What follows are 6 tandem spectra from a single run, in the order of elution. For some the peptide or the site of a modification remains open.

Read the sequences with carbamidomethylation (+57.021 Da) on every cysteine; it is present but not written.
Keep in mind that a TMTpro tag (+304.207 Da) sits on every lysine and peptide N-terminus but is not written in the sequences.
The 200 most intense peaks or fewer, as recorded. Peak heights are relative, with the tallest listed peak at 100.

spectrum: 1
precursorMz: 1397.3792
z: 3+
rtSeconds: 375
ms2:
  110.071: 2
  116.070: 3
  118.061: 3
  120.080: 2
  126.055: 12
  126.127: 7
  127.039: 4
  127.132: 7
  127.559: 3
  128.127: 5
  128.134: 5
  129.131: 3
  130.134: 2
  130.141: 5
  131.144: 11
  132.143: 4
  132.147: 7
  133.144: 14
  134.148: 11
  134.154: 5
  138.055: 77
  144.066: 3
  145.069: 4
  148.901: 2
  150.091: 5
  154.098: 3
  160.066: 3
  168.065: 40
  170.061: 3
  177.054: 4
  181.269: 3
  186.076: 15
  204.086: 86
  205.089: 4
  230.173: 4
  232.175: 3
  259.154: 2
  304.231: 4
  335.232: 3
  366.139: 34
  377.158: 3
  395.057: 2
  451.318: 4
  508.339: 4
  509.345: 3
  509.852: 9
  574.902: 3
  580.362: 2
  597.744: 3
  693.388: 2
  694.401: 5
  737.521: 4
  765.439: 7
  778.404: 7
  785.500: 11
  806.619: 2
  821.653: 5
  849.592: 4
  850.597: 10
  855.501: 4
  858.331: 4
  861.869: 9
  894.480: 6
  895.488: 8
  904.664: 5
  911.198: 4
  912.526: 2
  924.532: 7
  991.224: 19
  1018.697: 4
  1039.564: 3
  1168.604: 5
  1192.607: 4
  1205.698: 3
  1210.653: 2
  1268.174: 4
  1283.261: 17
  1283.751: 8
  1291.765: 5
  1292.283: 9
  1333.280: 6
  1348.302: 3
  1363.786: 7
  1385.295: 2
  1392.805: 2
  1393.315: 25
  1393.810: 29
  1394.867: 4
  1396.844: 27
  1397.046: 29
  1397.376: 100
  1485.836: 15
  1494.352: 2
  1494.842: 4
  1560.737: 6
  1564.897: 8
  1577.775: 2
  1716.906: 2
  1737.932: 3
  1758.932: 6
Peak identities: {"1397.38": "parent 3+ 13C", "204.09": "ox HexNAc", "138.06": "ox HexNAc fragment", "168.07": "ox HexNAc-2H2O", "366.14": "ox HexHexNAc", "1393.81": "Y1 2+ 13C", "1397.05": "parent 3+", "1393.32": "Y1 2+", "186.08": "ox HexNAc-H2O", "133.14": "reporter ion", "785.50": "b(9)-H2O 2+", "134.15": "reporter ion", "131.14": "reporter ion", "850.60": "b(2)", "509.85": "b(4) 2+", "127.13": "reporter ion", "765.44": "y(4)", "126.13": "reporter ion", "132.15": "reporter ion", "894.48": "y(5)", "130.14": "reporter ion", "694.40": "y(3)", "128.13": "reporter ion", "1291.77": "Y0 2+", "134.15": "reporter ion", "128.13": "reporter ion", "205.09": "ox HexNAc 13C", "132.14": "reporter ion", "737.52": "b(1)", "451.32": "y(1)", "1018.70": "b(4)", "1737.93": "Y5 2+", "129.13": "reporter ion", "144.07": "ox HexNAc fragment", "130.13": "reporter ion", "580.36": "y(2)"}
Proposed peptides:
1. KIPAINQTITEANEK carrying about 1607 Da of N-glycan of unsettled composition, taking the precursor as the M+1 isotope peak (probable)

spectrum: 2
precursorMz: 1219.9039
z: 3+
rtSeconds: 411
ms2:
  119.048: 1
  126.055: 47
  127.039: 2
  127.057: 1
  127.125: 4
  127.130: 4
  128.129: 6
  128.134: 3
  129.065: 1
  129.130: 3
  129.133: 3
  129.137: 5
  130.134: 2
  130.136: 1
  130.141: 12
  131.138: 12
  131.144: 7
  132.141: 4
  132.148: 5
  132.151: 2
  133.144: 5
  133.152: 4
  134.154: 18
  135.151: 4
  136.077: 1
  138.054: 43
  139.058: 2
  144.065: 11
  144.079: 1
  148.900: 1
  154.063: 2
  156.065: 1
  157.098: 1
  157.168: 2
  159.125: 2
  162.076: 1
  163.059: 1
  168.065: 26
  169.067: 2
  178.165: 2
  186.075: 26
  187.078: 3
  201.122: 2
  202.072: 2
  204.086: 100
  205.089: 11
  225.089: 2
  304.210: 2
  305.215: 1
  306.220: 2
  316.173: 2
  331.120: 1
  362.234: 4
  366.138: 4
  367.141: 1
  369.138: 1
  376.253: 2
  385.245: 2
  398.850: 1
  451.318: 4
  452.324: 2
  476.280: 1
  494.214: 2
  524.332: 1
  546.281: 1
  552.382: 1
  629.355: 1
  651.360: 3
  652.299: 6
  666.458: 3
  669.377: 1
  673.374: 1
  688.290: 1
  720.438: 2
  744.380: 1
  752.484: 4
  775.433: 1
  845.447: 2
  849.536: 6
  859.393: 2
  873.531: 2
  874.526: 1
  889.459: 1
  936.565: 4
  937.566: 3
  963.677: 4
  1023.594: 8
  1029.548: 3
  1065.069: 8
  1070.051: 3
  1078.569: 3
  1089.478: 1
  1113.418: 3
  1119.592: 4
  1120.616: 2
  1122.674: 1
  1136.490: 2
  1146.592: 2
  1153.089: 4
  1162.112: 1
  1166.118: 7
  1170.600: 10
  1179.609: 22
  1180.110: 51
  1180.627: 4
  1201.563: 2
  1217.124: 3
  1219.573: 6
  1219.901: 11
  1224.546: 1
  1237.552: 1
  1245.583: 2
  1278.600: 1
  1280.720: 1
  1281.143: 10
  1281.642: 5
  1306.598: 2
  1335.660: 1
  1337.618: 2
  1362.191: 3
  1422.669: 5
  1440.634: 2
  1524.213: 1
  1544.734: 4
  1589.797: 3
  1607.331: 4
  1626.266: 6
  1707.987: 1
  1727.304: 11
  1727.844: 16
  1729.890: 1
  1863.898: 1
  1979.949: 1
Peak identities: {"204.09": "ox HexNAc", "1180.11": "Y1 2+ 13C", "138.05": "ox HexNAc fragment", "186.08": "ox HexNAc-H2O", "168.07": "ox HexNAc-2H2O", "1179.61": "Y1 2+", "134.15": "reporter ion", "130.14": "reporter ion", "131.14": "reporter ion", "144.07": "ox HexNAc fragment", "205.09": "ox HexNAc 13C", "1281.14": "Y2 2+", "1023.59": "y(7)", "131.14": "reporter ion", "849.54": "y(5)", "128.13": "reporter ion", "129.14": "reporter ion", "132.15": "reporter ion", "1281.64": "Y2 2+ 13C", "133.14": "reporter ion", "135.15": "reporter ion", "132.14": "reporter ion", "366.14": "ox HexHexNAc", "133.15": "reporter ion", "362.23": "b(1)", "752.48": "y(4)", "127.13": "reporter ion", "451.32": "y(1)", "127.13": "reporter ion", "936.57": "y(6)", "128.13": "reporter ion", "129.13": "reporter ion", "187.08": "ox HexNAc-H2O 13C", "129.13": "reporter ion", "937.57": "y(6) 13C", "1201.56": "b(8)-H2O", "201.12": "internal SI", "1306.60": "b(9)", "169.07": "ox HexNAc-2H2O 13C", "130.13": "reporter ion", "132.15": "reporter ion", "452.32": "y(1) 13C", "139.06": "ox HexNAc fragment 13C", "305.22": "whole tag", "136.08": "Y immonium", "1278.60": "a(9)", "130.14": "reporter ion", "367.14": "ox HexHexNAc 13C"}
Proposed peptides:
1. GN(+1501.56)YSCFVSSPSITK via the M+1 peak (probable)

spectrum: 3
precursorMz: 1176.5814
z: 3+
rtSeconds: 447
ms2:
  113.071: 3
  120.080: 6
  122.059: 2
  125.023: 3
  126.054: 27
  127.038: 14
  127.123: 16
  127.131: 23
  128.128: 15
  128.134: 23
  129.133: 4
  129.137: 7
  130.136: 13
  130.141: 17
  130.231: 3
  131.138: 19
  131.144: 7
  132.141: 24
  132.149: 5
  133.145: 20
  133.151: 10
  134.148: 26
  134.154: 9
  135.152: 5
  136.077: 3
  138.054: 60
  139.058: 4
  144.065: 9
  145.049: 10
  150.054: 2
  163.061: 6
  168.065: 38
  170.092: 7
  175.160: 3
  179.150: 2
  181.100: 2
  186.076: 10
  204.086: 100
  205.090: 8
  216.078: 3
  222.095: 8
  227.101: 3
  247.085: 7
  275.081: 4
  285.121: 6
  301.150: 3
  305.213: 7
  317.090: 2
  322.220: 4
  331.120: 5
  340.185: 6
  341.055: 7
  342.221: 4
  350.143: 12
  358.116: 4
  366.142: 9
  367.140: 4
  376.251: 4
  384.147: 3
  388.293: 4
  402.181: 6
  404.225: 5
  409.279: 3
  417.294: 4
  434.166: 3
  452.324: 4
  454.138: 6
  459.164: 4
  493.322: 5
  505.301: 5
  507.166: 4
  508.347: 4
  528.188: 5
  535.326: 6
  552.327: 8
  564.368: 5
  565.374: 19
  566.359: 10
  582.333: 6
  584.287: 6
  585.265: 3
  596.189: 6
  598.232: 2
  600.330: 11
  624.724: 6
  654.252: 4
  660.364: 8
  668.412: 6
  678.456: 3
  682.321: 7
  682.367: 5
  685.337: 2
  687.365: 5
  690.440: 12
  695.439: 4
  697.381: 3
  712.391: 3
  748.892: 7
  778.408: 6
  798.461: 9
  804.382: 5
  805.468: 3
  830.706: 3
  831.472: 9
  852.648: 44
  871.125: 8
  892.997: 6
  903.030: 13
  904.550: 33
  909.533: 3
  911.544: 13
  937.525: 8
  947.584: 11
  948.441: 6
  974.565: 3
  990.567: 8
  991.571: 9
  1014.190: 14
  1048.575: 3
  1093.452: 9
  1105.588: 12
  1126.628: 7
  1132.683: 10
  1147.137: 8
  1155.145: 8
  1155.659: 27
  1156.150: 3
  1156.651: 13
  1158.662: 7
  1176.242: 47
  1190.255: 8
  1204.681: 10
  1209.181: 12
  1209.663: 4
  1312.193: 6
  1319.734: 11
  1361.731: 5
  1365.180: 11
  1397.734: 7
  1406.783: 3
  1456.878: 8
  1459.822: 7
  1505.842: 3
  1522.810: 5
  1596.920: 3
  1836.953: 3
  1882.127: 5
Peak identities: no ion series assigned
Proposed peptides: no reliable match

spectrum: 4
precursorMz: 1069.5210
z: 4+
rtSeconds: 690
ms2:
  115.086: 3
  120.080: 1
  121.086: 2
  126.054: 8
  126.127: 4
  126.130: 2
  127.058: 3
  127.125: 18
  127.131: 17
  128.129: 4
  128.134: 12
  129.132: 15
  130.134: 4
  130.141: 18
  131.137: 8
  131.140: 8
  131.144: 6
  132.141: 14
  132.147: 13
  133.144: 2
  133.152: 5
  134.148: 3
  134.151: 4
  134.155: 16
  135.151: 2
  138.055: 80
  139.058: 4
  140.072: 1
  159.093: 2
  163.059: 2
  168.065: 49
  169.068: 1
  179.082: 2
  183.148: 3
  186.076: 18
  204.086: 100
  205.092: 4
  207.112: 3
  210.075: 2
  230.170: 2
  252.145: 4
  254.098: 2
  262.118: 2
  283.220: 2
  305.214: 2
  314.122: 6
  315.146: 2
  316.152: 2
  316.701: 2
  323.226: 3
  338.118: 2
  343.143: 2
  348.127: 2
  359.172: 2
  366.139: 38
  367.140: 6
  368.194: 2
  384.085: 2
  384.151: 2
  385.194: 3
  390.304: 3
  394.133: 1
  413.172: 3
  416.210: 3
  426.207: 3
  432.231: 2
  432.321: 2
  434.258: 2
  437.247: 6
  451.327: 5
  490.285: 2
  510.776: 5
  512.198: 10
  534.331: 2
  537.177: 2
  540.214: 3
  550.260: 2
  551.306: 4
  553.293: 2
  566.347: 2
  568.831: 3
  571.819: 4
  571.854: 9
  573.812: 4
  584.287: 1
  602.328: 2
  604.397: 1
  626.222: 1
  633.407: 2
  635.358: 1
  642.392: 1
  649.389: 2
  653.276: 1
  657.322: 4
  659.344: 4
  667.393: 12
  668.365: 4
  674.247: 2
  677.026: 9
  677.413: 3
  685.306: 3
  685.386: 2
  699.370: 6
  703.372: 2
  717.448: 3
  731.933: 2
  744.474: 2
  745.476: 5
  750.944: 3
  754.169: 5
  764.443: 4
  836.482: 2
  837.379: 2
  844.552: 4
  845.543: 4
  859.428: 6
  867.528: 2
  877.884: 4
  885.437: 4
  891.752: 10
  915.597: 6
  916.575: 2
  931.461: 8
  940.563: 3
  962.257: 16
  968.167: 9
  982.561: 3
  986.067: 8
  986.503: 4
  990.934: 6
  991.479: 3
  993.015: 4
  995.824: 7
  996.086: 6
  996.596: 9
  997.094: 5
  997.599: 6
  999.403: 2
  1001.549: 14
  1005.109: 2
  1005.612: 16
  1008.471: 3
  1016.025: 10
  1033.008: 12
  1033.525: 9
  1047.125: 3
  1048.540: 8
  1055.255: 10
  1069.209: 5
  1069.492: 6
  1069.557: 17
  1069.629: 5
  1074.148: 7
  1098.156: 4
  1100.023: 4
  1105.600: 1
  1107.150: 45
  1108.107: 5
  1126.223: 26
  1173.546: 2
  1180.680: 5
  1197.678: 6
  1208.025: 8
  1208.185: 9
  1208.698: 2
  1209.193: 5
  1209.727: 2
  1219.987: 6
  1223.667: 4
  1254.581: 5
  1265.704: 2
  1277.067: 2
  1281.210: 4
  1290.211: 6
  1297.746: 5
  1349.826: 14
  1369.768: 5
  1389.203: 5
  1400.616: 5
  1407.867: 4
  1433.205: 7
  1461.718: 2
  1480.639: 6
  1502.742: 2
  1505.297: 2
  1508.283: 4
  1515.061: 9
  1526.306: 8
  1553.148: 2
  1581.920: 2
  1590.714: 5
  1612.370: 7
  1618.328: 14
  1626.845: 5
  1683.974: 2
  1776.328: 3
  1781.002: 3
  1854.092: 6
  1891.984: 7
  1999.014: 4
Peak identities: {"204.09": "ox HexNAc", "138.06": "ox HexNAc fragment", "168.07": "ox HexNAc-2H2O", "366.14": "ox HexHexNAc", "186.08": "ox HexNAc-H2O", "130.14": "reporter ion", "127.13": "reporter ion", "127.13": "reporter ion", "134.16": "reporter ion", "129.13": "reporter ion", "132.14": "reporter ion", "132.15": "reporter ion", "128.13": "reporter ion", "667.39": "y(3)", "512.20": "ox HexHexNAcFuc", "1208.19": "Y2 2+", "131.14": "reporter ion", "131.14": "reporter ion", "131.14": "reporter ion", "915.60": "b(6)", "367.14": "ox HexHexNAc 13C", "133.15": "reporter ion", "745.48": "b(4)", "451.33": "y(1)", "134.15": "reporter ion", "844.55": "b(5)", "126.13": "reporter ion", "139.06": "ox HexNAc fragment 13C", "130.13": "reporter ion", "1281.21": "Y2+Fuc 2+", "128.13": "reporter ion", "134.15": "reporter ion", "135.15": "reporter ion", "133.14": "reporter ion", "649.39": "y(3)-H2O", "316.15": "internal VTD", "126.13": "reporter ion", "305.21": "whole tag", "169.07": "ox HexNAc-2H2O 13C"}
Proposed peptides:
1. VDIIVANLTVTDK with an N-glycan of about 2264 Da, composition not settled, taking the precursor as the M+2 isotope peak (probable)

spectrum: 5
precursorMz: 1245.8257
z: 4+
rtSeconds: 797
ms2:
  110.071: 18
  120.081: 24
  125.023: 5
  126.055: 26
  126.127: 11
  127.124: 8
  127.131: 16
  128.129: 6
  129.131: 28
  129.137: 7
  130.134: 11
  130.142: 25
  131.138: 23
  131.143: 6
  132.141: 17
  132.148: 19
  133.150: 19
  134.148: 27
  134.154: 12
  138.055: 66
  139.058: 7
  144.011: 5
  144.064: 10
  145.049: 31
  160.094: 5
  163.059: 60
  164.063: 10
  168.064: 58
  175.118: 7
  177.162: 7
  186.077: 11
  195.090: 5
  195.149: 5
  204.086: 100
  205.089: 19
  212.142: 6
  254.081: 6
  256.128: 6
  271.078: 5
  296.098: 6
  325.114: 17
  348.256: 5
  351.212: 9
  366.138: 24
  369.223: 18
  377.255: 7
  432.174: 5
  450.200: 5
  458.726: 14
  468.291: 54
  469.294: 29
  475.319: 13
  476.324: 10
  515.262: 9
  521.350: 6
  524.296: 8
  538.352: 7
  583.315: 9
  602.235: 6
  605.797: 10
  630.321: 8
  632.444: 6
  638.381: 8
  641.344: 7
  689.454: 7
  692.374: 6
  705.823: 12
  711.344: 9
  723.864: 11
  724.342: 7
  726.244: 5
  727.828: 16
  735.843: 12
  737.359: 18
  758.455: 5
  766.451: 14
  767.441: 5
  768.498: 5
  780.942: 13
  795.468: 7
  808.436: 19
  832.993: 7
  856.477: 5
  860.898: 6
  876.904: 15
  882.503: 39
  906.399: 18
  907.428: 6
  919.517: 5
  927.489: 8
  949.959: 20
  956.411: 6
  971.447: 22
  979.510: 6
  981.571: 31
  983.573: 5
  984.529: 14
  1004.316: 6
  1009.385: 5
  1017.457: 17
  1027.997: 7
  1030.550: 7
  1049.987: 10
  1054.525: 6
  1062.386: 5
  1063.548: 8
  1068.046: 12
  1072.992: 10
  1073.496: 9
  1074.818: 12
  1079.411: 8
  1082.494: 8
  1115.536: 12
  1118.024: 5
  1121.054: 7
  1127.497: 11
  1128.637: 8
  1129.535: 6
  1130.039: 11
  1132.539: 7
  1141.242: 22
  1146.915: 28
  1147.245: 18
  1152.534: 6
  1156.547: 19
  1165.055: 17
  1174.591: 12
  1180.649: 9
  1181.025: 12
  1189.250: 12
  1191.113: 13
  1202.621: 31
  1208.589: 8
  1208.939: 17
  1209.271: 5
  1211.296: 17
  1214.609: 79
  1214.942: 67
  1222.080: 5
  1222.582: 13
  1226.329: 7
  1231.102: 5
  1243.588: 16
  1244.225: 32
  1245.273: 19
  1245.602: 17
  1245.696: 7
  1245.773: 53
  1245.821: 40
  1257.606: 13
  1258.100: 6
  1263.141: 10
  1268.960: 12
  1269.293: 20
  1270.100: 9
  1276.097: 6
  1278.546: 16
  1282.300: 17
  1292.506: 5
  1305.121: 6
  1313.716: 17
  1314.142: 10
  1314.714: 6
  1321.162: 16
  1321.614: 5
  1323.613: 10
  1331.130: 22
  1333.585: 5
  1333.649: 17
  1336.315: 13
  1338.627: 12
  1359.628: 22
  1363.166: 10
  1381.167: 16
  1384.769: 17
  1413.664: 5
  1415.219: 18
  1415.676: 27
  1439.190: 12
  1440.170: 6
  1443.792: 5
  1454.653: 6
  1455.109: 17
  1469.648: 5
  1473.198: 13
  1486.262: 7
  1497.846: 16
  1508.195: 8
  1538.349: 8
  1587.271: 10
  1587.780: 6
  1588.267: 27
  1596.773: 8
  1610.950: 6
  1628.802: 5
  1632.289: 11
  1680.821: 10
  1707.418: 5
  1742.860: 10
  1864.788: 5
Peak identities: {"204.09": "ox HexNAc", "1214.61": "Y1 3+", "1214.94": "Y1 3+ 13C", "138.06": "ox HexNAc fragment", "168.06": "ox HexNAc-2H2O", "468.29": "y(4)", "882.50": "y(8)", "981.57": "y(9)", "469.29": "y(4) 13C", "1146.92": "Y0 3+", "129.13": "reporter ion", "134.15": "reporter ion", "130.14": "reporter ion", "366.14": "ox HexHexNAc", "120.08": "F immonium", "131.14": "reporter ion", "971.45": "b(14) 2+", "205.09": "ox HexNAc 13C", "132.15": "reporter ion", "133.15": "reporter ion", "1147.25": "Y0 3+ 13C", "906.40": "b(13)-NH3 2+", "110.07": "H immonium", "369.22": "y(3)", "132.14": "reporter ion", "1313.72": "y(12)", "1384.77": "y(13)", "1282.30": "Y2 3+", "1497.85": "y(14)", "127.13": "reporter ion", "766.45": "b(4)", "984.53": "y(18) 2+", "1191.11": "y(22)-H2O 2+", "1336.32": "Y3 3+", "475.32": "b(2)", "134.15": "reporter ion", "126.13": "reporter ion", "186.08": "ox HexNAc-H2O", "130.13": "reporter ion", "1363.17": "b(22)-H2O 2+", "144.06": "ox HexNAc fragment", "1314.14": "b(21)-NH3 2+", "351.21": "y(3)-H2O", "1270.10": "b(20)-H2O 2+", "583.32": "y(5)", "127.12": "reporter ion", "638.38": "b(3)", "1128.64": "y(10)", "129.14": "reporter ion", "139.06": "ox HexNAc fragment 13C", "128.13": "reporter ion", "131.14": "reporter ion", "1314.71": "y(12) 13C", "432.17": "internal TSNE"}
Proposed peptides:
1. AVYQCN(+1540.53)TSNEHGYLLANAFVSVLDVPPR via the M+1 peak (probable)

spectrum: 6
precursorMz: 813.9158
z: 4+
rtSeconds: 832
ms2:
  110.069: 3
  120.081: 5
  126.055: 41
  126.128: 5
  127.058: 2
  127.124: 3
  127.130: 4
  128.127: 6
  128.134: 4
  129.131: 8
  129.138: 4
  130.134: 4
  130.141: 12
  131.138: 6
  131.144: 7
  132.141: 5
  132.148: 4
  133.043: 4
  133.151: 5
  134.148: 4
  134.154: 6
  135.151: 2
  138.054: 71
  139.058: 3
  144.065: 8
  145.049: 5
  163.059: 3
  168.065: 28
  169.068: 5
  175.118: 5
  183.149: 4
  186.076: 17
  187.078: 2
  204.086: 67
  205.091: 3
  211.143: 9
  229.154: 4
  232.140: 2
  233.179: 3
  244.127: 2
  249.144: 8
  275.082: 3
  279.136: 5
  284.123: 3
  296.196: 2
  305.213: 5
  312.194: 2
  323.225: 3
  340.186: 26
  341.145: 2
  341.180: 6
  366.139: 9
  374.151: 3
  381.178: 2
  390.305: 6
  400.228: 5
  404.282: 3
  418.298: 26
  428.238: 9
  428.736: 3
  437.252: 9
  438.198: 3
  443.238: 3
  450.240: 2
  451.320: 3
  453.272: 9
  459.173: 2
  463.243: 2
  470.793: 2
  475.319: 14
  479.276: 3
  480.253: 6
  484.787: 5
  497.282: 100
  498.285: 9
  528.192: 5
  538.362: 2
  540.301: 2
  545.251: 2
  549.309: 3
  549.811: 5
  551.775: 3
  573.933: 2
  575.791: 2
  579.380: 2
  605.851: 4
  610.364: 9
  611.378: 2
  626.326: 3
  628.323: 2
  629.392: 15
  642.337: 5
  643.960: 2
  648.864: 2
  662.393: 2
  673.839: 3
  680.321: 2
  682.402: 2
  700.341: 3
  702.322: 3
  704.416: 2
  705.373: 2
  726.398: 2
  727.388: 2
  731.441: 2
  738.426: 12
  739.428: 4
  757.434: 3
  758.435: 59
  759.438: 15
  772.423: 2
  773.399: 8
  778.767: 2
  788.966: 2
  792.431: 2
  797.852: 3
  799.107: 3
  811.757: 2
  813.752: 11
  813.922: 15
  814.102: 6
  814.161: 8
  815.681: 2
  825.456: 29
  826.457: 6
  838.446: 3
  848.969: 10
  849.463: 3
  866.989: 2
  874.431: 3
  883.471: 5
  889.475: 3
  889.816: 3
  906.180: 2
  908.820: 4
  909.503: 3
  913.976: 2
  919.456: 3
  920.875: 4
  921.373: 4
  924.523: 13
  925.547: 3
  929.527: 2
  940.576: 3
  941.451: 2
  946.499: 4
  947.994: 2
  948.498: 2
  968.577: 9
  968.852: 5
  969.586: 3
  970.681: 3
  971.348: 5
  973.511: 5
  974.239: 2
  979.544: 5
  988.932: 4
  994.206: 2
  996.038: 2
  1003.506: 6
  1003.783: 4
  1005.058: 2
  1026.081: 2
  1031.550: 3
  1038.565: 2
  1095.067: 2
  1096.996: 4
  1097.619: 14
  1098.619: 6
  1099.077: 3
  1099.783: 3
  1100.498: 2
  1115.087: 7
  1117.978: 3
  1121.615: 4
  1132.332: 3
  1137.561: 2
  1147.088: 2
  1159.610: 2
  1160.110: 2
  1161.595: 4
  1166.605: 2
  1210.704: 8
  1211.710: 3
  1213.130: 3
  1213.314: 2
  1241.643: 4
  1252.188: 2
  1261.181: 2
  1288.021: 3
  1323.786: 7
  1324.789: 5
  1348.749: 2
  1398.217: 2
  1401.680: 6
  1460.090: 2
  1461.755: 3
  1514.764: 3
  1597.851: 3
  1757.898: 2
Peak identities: no ion series assigned
Proposed peptides: none found

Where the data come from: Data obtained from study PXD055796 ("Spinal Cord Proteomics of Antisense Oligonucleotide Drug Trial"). Material from Homo sapiens was analysed. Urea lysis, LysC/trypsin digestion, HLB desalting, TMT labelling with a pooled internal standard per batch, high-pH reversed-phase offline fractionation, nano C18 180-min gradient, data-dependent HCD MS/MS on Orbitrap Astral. Conditions of this sample: run type: fraction series; material: spinal cord tissue; extract: high-pH reversed-phase peptide fraction; fraction: 05. The protein sample was treated with trypsin for digestion. MS/MS on Orbitrap Astral, fragmentation by HCD.